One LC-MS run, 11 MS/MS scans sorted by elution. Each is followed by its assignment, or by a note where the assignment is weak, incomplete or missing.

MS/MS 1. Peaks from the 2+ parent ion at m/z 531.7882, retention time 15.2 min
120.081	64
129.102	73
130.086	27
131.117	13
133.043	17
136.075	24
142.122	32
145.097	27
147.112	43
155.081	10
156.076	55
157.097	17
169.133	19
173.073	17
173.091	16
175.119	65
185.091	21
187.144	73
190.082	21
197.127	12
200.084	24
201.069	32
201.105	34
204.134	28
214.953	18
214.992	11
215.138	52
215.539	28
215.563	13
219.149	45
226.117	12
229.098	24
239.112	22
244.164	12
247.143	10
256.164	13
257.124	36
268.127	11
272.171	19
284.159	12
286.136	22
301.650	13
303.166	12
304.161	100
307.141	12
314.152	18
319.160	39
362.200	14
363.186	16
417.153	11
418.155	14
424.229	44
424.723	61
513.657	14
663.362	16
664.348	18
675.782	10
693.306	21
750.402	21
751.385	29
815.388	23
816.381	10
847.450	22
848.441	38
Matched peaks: [(187.14, "a2"), (129.10, "y1-H2O"), (424.72, "y8++"), (215.14, "b2"), (147.11, "y1"), (848.44, "y8"), (751.39, "y7"), (130.09, "y1-NH3"), (286.14, "internal TPS"), (664.35, "y6"), (363.19, "y3"), (197.13, "b2-H2O"), (268.13, "internal TPS-H2O")]
Plausible peptides:
* ITPSTSITN(deam)K (95%)
Modifications: deamidation on N9
Bond coverage: 5 of 9
Protein match: Prolactin-induced protein (Sva, E9PX96)
Protein positions: 55-64

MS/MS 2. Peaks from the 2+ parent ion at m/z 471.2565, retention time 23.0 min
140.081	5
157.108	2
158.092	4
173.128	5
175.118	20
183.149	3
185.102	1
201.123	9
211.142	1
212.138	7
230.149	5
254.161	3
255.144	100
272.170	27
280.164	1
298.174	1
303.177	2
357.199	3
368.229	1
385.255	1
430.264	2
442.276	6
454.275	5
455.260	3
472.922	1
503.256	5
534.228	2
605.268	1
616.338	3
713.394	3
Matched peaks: [(175.12, "y1"), (201.12, "a2"), (503.26, "y4"), (158.09, "y1-NH3"), (357.20, "y6++"), (713.39, "y6"), (616.34, "y5"), (303.18, "y2"), (157.11, "y1-H2O"), (298.17, "a3")]
Plausible peptides:
* DLPLAEQR (99%)
Modifications: none
Bond coverage: 5 of 7
Protein match: Sarcoplasmic/endoplasmic reticulum calcium ATPase 1 (Atp2a1, Q8R429)
Protein positions: 660-667

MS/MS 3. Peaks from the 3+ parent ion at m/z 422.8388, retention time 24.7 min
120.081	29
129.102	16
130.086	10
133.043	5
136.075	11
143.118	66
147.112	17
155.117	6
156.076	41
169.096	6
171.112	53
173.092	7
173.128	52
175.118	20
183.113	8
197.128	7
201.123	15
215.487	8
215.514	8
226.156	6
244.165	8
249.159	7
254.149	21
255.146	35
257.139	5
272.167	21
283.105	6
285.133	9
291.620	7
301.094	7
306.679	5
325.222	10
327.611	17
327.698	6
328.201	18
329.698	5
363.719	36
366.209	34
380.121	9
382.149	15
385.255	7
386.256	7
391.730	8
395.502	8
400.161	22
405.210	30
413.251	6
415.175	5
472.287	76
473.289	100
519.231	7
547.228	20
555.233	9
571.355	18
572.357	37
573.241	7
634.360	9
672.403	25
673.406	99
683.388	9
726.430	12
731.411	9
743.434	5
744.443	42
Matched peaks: [(156.08, "y1"), (255.15, "y2"), (120.08, "imm(F)"), (400.16, "b3"), (547.23, "b4"), (382.15, "b3-H2O"), (285.13, "b2"), (555.23, "y5-H2O"), (573.24, "y5"), (519.23, "a4"), (415.18, "y3"), (257.14, "a2"), (133.04, "imm(C(cam))")]
Plausible peptides:
* HFDFM(ox)GTC(cam)VH (99%)
Modifications: oxidation on M5 and carbamidomethylation on C8
Bond coverage: 7 of 9
Protein match: Mucin-2 (Fcgbpl1, E9PVG8)
Protein positions: 849-858

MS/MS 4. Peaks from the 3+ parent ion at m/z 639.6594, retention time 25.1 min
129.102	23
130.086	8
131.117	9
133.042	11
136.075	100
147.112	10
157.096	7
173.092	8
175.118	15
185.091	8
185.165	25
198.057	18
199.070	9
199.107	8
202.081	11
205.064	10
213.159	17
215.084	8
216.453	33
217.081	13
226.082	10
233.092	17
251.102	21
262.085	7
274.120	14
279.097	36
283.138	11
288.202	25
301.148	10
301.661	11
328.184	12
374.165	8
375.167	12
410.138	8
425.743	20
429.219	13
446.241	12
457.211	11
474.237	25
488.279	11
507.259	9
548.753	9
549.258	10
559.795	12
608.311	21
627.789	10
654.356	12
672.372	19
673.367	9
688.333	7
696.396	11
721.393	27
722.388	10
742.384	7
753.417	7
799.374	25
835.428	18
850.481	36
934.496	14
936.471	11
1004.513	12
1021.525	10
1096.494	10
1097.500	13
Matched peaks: [(721.39, "y6"), (799.37, "b7"), (129.10, "y1-H2O"), (608.31, "y5"), (934.50, "y9"), (1097.50, "b11"), (559.80, "y11++"), (1004.51, "y10-NH3"), (133.04, "imm(C(cam))"), (1021.53, "y10"), (549.26, "b11++"), (147.11, "y1"), (507.26, "y4"), (130.09, "y1-NH3")]
Plausible peptides:
* KPGQVC(cam)EPSGGVLTC(cam)VTK (90%)
Modifications: carbamidomethylation on C6 and carbamidomethylation on C15
Bond coverage: 8 of 17

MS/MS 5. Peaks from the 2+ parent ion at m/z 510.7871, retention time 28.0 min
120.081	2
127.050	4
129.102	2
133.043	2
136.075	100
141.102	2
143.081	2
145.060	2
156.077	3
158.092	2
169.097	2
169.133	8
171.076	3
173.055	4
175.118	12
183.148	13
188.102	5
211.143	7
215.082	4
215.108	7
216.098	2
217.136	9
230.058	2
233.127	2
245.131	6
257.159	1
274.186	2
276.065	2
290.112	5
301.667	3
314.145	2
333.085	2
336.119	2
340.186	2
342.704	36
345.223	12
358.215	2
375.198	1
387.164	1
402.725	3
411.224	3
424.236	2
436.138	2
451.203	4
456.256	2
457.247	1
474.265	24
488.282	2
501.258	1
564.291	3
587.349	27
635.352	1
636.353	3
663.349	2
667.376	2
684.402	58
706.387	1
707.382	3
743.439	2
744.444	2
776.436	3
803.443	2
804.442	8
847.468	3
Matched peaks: [(217.14, "a2"), (245.13, "b2"), (451.20, "y4"), (564.29, "y5"), (776.44, "y7"), (156.08, "y1"), (314.15, "y3"), (358.22, "b3"), (663.35, "y6")]
Plausible peptides:
* LMLVLHGTH (80%)
* other (20%)

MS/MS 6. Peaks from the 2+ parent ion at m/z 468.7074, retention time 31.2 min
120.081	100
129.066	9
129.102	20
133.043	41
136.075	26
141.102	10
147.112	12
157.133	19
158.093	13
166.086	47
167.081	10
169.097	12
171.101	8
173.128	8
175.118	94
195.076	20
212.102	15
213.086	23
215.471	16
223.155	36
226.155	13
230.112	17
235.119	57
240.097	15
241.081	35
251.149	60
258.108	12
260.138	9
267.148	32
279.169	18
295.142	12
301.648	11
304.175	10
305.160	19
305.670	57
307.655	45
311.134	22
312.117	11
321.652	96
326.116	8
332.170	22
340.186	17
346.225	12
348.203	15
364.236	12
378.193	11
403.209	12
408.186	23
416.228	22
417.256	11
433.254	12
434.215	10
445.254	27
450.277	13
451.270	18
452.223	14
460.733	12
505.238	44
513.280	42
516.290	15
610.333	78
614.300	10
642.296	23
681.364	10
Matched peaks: [(120.08, "imm(F)"), (251.15, "b2"), (166.09, "y1"), (133.04, "imm(C(cam))"), (223.16, "a2"), (451.27, "b4"), (433.25, "b4-H2O"), (346.23, "b3-H2O"), (364.24, "b3"), (326.12, "y2")]
Plausible peptides:
* HILSC(cam)C(cam)F (55%)
* other (45%)

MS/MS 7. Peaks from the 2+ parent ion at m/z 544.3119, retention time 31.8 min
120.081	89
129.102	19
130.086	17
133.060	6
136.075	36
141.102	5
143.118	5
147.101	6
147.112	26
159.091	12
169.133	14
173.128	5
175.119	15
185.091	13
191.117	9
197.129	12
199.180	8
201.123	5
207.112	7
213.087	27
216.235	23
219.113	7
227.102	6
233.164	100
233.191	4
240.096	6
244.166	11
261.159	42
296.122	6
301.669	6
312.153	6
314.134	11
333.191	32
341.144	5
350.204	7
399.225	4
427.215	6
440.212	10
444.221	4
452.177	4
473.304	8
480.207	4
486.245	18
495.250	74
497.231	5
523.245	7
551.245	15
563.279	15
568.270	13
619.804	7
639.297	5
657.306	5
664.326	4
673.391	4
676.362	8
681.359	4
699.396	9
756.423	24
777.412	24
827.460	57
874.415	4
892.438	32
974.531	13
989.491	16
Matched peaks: [(233.16, "a2"), (120.08, "imm(F)"), (827.46, "y8"), (261.16, "b2"), (147.11, "y1"), (756.42, "y7"), (129.10, "y1-H2O"), (130.09, "y1-NH3"), (974.53, "y9"), (440.21, "internal PENV"), (699.40, "y6"), (473.30, "y4"), (350.20, "y6++"), (341.14, "internal PEN")]
Plausible peptides:
* IFAGPENVIK (99%)
Modifications: none
Bond coverage: 6 of 9
Protein match: Serine protease inhibitor kazal-like protein, minor form (Spinkl, Q8CEK3)
Protein positions: 26-35

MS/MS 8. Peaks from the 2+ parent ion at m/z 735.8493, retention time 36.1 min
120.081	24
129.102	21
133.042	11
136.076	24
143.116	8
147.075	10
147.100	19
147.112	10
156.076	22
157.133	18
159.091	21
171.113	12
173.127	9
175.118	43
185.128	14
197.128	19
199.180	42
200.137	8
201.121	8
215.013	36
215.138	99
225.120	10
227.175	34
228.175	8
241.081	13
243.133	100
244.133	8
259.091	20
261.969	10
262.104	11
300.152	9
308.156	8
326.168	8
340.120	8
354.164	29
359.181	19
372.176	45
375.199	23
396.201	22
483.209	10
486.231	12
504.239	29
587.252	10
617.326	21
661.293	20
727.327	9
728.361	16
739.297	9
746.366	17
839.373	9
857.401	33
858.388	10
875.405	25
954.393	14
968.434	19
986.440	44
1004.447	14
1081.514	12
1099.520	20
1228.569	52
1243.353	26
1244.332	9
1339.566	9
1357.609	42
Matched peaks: none made
Plausible peptides: no reliable match

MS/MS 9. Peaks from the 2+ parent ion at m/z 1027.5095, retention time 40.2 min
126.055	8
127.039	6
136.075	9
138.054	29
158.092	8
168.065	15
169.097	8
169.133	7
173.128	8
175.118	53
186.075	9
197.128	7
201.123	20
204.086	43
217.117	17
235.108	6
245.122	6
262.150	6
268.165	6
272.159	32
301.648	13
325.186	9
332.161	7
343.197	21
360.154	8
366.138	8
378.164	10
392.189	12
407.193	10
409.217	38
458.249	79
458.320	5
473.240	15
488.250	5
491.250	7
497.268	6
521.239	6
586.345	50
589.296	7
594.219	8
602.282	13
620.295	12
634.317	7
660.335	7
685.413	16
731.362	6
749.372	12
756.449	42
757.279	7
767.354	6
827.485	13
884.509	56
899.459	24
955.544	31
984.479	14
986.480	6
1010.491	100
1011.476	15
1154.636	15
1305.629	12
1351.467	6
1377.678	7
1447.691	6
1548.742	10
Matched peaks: [(458.25, "y3"), (884.51, "y8"), (175.12, "y1"), (586.35, "y4"), (756.45, "y6"), (272.16, "b3"), (955.54, "y9"), (343.20, "b4"), (201.12, "b2"), (685.41, "y5"), (1154.64, "y11"), (827.49, "y7"), (1305.63, "y12"), (749.37, "b8"), (407.19, "internal AAYT"), (1548.74, "y15"), (136.08, "imm(Y)"), (325.19, "b4-H2O"), (158.09, "y1-NH3"), (173.13, "a2"), (589.30, "b6-H2O"), (660.34, "b7-H2O"), (1447.69, "y14"), (731.36, "b8-H2O"), (235.11, "internal AY"), (488.25, "b5-H2O")]
Plausible peptides:
* SLAAYTAAC(triox)QAAGAAVKPWR (90%)
Modifications: trioxidation on C9
Bond coverage: 15 of 19

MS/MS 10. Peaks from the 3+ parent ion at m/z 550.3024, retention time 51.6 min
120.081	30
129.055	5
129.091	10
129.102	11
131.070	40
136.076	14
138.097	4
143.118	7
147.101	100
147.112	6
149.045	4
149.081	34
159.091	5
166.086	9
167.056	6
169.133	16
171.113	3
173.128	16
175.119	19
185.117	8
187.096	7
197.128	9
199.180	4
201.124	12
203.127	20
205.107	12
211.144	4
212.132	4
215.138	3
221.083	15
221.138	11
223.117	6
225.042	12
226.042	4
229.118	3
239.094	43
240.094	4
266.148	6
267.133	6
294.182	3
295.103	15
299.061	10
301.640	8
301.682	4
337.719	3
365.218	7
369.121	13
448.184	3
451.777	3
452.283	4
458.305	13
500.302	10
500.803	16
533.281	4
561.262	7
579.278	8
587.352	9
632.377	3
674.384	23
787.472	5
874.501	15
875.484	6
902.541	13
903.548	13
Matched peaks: [(674.38, "y6"), (175.12, "y1"), (874.50, "y8"), (136.08, "imm(Y)"), (458.31, "y4"), (587.35, "y5"), (579.28, "b5"), (561.26, "b5-H2O"), (787.47, "y7"), (294.18, "y5++"), (448.18, "b4-H2O")]
Plausible peptides:
* QYSSLPVSLSEGLLR (99%)
Modifications: none
Bond coverage: 7 of 14
Protein match: Mucin-2 (Fcgbpl1, E9PVG8)
Protein positions: 139-153

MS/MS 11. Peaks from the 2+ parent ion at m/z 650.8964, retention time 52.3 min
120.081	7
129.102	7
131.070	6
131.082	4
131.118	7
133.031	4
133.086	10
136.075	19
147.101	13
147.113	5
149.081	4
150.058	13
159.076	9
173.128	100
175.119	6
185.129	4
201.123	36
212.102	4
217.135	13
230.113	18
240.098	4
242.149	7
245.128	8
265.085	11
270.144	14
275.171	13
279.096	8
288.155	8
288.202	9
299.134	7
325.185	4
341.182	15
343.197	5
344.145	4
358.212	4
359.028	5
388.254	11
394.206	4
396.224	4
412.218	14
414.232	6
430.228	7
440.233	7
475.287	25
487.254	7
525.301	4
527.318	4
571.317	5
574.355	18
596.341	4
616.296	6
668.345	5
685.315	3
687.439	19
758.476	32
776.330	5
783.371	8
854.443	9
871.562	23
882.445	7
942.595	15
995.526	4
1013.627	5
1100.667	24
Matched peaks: [(173.13, "a2"), (201.12, "b2"), (758.48, "y8"), (475.29, "y5"), (1100.67, "y12"), (871.56, "y9"), (687.44, "y7"), (574.36, "y6"), (230.11, "internal SAA"), (341.18, "b4-H2O"), (942.60, "y10"), (412.22, "b5-H2O"), (270.14, "b3-H2O"), (275.17, "y3"), (388.25, "y4"), (159.08, "internal SA"), (288.16, "b3"), (129.10, "y1-H2O"), (242.15, "internal LGA"), (430.23, "b5"), (1013.63, "y11"), (343.20, "internal ISAA"), (147.11, "y1"), (596.34, "b7-H2O"), (185.13, "internal AL"), (131.08, "internal SA-CO"), (525.30, "b6-H2O"), (212.10, "internal SAA-H2O")]
Plausible peptides:
* SISAALALVSLGAK (99%)
Modifications: none
Bond coverage: 11 of 13

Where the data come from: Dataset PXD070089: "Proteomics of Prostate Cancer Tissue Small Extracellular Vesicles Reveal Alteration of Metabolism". The sample originates from Mus musculus. Recorded for this sample: material: prostate tissue small extracellular vesicles; extract: ultracentrifugation with iodixanol density cushion. Enzyme: trypsin. For these measurements the instrument was Q Exactive HF and fragmentation was done by HCD.